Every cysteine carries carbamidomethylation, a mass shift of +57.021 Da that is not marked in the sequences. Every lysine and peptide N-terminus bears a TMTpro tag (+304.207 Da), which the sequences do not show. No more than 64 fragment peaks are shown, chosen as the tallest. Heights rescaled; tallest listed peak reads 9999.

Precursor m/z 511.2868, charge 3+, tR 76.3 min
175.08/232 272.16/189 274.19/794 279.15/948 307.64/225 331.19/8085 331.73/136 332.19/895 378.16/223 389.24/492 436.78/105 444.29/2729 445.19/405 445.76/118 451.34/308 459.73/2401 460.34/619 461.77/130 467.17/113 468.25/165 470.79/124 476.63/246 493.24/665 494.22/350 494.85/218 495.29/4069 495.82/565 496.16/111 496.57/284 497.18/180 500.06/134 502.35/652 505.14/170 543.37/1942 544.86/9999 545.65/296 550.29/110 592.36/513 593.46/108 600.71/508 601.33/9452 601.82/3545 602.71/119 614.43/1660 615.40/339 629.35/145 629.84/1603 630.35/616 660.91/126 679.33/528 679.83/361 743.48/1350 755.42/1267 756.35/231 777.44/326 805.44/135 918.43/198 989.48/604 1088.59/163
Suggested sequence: ATDYYAVLGVR
Probability correct: 99%
Modifications: only the fixed ones
Molecular formula: C64[13C]7H111N15[15N]2O20
Theoretical neutral mass: 1530.8367 Da
Mass error: +1.2 ppm
Explained intensity: 76%
Precursor neutral mass: 1530.839 Da
Peaks accounted for: 175.08 y1 | 274.19 y2 | 331.19 y3 | 444.29 y4 | 543.37 y5 | 614.43 y6 | 307.64 y6^2 | 777.44 y7 | 389.24 y7^2 | 592.36 b3 | 755.42 b4 | 918.43 b5 | 459.73 b5^2 | 989.48 b6 | 495.29 b6^2 | 1088.59 b7 | 544.86 b7^2 | 601.33 b8^2 | 629.84 b9^2 | 679.33 b10^2 | 445.19 y4 iso1 | 593.46 b3 iso1 | 615.40 y6 iso1 | 756.35 b4 iso1

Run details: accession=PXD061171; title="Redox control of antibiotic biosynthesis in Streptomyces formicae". Taxonomy: Streptomyces formicae. Experimental condition: material: whole-cell biomass; medium: SFM agar; time: 5 days growth. Proteolysis: trypsin. MS/MS on Orbitrap Eclipse, fragmentation by CID. Fragment tolerance: 0.5 m/z.